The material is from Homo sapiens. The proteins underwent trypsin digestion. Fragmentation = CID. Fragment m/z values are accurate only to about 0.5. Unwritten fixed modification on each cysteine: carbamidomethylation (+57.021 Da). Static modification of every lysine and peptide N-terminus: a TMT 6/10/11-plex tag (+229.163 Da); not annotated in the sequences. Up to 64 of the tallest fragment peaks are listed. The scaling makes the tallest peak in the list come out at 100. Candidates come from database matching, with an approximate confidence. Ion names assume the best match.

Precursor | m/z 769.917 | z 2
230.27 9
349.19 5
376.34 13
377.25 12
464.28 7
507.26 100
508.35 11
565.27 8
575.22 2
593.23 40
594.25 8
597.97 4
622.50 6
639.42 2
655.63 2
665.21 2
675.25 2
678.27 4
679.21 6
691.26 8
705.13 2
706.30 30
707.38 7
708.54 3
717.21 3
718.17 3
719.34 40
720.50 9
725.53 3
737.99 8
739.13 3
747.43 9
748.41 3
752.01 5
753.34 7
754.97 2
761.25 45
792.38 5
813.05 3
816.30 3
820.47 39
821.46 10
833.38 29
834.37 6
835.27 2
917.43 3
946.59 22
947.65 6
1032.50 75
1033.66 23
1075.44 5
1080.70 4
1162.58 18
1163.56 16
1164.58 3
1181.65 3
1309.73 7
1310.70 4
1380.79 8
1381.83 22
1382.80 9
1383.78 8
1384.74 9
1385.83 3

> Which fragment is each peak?
y1 (376.34); y2 (507.26); y4 (719.34); y5 (833.38); y6 (946.59); y8 (1162.58); b1 (377.25); b2 (464.28); b3 (593.23); b4 (706.30); b5 (820.47); b6 (917.43); b7 (1032.50); b8 (1163.56); y5-NH3 (816.30); b3-H2O (575.22); a1 (349.19); a3 (565.27); a5 (792.38); precursor-H2O²⁺ (761.25); y2 iso1 (508.35); b3 iso1 (594.25); b4 iso1 (707.38); y4 iso1 (720.50); b5 iso1 (821.46); y5 iso1 (834.37); y6 iso1 (947.65); b7 iso1 (1033.66); b8 iso1 (1164.58)

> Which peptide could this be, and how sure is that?
FSEINPDMK (99%)

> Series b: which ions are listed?
b1, b2, b3, b4, b5, b6, b7 and b8.

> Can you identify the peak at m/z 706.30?
m/z 706.30 corresponds to b4, i.e. the first 4 residues (FSEI), charge 1+.